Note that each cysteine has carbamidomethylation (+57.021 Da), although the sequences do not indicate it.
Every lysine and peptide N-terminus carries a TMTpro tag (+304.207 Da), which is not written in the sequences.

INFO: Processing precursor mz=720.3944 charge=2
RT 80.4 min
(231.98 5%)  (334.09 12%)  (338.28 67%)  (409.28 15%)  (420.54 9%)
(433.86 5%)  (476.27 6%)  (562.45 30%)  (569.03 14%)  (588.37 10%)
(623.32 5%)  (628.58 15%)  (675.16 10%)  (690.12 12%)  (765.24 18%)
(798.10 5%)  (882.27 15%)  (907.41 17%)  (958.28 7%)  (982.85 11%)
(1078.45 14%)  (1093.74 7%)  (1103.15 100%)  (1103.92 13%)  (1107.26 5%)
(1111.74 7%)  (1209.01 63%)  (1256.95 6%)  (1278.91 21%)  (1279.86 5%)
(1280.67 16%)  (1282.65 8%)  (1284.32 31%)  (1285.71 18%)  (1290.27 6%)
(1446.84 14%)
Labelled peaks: y2 at 231.98, a1 at 334.09, b3 at 562.45, y5 at 623.32, b4 at 675.16, y7 at 765.24, y10 at 1078.45, b8 at 1093.74
Proposed sequence: GEALAAYLDGR
How sure: almost certain
Next best: none found
Elemental formula: C57[13C]7H103N15[15N]2O20
Error: +0.1 ppm
Bonds covered: 6 of 10
Precursor neutral mass: 1438.774 Da
Stretches of unproven order: E2-A3, Y7-L8, G10-R11

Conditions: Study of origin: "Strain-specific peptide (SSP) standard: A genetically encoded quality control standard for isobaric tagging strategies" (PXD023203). The biological source of the sample is Mus musculus. Sample conditions: material: liver; mixed channels: liver from 8 mouse strains (129S1/SvImJ, A/J, C57BL/6J, CAST/EiJ, NOD/ShiLtJ, NZO/HlLtJ, PWK/PhJ, WSB/EiJ). The protein sample was treated with trypsin for digestion. Mass spectrometer Orbitrap Eclipse, fragmentation CID. Low-resolution MS/MS; allow 0.5 m/z on fragment masses.